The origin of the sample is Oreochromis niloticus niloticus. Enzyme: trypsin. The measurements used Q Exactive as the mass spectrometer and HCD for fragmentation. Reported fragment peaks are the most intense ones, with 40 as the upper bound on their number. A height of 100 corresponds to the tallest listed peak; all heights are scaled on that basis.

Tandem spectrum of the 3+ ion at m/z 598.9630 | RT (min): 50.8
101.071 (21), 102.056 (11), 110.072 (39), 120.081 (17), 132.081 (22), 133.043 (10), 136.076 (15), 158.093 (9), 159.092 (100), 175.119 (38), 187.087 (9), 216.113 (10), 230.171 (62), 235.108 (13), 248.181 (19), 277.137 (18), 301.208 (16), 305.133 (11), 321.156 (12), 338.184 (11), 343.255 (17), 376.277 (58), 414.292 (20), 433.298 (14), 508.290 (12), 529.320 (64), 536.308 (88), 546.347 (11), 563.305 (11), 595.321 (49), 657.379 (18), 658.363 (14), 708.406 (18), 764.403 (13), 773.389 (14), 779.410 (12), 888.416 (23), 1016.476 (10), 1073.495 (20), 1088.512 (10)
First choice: (tmt)-IGEEDDQGWC(cam)K(tmt) (secure)
Modifications: a TMT 6/10/11-plex tag on the N-terminus, carbamidomethylation on C10 and a TMT 6/10/11-plex tag on K11
Calculated mass: 1793.8660 Da
Precursor mass error: +0.7 ppm
Species: Oreochromis niloticus
Ions assigned: 376.277 (y1), 536.308 (y2), 779.410 (y4), 343.255 (b1), 529.320 (b3), 658.363 (b4), 773.389 (b5), 888.416 (b6), 1016.476 (b7), 1073.495 (b8), 101.071 (imm. Q), 102.056 (imm. E), 133.043 (imm. C(cam)), 159.092 (imm. W), 230.171 (cleaved tag)